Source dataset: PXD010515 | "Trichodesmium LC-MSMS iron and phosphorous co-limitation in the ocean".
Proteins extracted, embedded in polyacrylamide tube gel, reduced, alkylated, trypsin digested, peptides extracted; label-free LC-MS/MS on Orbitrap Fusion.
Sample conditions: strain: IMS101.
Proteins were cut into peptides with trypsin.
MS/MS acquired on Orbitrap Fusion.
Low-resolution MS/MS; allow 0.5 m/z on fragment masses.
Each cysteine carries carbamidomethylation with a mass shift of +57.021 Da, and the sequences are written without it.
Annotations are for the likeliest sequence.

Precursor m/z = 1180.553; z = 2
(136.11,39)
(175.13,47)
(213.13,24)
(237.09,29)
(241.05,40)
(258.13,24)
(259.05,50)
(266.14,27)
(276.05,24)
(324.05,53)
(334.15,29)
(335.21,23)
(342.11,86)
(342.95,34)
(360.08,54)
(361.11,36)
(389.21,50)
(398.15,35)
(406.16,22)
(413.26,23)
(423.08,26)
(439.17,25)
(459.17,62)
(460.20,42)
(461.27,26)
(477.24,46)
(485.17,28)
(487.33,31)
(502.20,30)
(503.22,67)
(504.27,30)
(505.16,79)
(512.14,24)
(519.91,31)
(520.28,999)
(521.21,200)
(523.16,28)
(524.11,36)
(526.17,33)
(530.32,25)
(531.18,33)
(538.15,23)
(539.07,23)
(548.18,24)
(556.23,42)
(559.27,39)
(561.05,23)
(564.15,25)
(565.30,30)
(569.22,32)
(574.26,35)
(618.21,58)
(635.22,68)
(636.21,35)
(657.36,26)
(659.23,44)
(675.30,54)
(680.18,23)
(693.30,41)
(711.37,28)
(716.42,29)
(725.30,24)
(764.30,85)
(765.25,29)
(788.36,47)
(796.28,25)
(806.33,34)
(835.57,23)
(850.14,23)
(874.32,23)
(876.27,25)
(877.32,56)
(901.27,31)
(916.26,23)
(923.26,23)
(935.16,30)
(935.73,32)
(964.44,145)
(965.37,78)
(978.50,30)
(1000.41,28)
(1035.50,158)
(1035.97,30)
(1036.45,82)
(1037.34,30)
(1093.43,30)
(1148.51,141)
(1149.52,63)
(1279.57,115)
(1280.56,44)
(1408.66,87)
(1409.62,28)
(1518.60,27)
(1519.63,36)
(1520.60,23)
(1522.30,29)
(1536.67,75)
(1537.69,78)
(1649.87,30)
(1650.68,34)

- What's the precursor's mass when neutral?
  First m/z − 1.00728, then × 2: 2359.091 Da.

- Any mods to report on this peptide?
  Negative.

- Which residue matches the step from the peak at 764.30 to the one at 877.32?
  The gap is 113.02, which matches leucine or isoleucine (L/I), residue mass 113.08.

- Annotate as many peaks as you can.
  {"y1": 175.13, "y2": 276.05, "y4": 520.28, "y5": 635.22, "y6": 764.30, "y7": 877.32, "y8": 964.44, "y9": 1035.50, "y10": 1148.51, "y11": 1279.57, "y12": 1408.66, "y13": 1536.67, "b3": 360.08, "b4": 523.16, "b6": 711.37, "y2-18": 258.13, "y3-17": 406.16, "y4-18": 502.20, "y4-17": 503.22, "y5-17": 618.21, "y13-18": 1518.60, "y13-17": 1519.63, "b2-18": 241.05, "b3-18": 342.11, "b4-18": 505.16, "b6-18": 693.30, "b7-18": 806.33, "a7": 796.28, "imm Y": 136.11, "y4-17 isotope": 504.27, "y4 isotope": 521.21, "y5 isotope": 636.21, "y6 isotope": 765.25, "y8 isotope": 965.37, "y10 isotope": 1149.52, "y11 isotope": 1280.56, "y12 isotope": 1409.62, "y13-17 isotope": 1520.60, "y13 isotope": 1537.69}

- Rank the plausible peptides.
  1) EETYSTIQEMLASLEDPFTR 99%

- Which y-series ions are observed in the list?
  y1, y2, y4, y5, y6, y7, y8, y9, y10, y11, y12 and y13.